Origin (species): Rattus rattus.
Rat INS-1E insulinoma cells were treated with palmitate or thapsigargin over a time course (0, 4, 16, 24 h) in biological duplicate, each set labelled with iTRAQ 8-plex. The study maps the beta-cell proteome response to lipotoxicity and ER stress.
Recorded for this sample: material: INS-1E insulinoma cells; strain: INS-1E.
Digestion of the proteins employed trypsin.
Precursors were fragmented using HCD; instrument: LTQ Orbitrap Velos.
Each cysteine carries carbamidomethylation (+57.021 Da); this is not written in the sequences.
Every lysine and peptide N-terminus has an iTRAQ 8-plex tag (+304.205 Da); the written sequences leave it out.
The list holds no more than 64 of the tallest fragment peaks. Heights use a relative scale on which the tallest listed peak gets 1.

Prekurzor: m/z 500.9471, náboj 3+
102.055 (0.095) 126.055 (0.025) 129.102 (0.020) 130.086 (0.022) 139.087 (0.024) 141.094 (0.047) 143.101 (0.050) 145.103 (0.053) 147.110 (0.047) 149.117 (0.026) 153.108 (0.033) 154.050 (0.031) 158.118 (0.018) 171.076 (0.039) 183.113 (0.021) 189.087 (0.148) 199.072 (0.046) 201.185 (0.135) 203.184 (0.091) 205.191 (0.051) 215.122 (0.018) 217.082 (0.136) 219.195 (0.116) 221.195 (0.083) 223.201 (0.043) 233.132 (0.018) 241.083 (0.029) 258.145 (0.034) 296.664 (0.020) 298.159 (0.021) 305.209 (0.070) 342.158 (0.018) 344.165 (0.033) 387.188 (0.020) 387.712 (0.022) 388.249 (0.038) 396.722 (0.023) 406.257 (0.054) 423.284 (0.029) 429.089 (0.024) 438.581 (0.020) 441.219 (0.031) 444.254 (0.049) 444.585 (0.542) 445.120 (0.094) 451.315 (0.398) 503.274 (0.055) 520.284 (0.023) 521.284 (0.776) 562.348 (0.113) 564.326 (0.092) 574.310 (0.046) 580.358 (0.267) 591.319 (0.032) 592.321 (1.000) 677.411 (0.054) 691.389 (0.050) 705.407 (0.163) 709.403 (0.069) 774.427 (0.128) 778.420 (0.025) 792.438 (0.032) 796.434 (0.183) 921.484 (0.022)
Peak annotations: y1 +K (451.32); y2 +E (580.36); y3 +E (709.40); y4 +S (796.43); b1 +T (406.26); b2 +D (521.28); b3 +A (592.32); b4 +I (705.41); b5 +S (792.44); b6 +E (921.48); y2-H2O (562.35); y3-H2O (691.39); y4-H2O (778.42); b2-H2O (503.27); b3-H2O (574.31); b5-H2O (774.43); a3 (564.33); a4 (677.41); internal-SE-CO (189.09); internal-SE-H2O (199.07); internal-SE (217.08); internal-DAIS (387.19); Imm-E (102.06); tag ion (305.21)
Peptide call: TDAISEEK, near certain, 99%
Modified residues: only the fixed ones | Chemical formula: C50[13C]14H109N15[15N]2O23 | Calculated mass: 1499.8293 Da | Bond coverage: 7 of 7 | Neutral mass: 1499.819 Da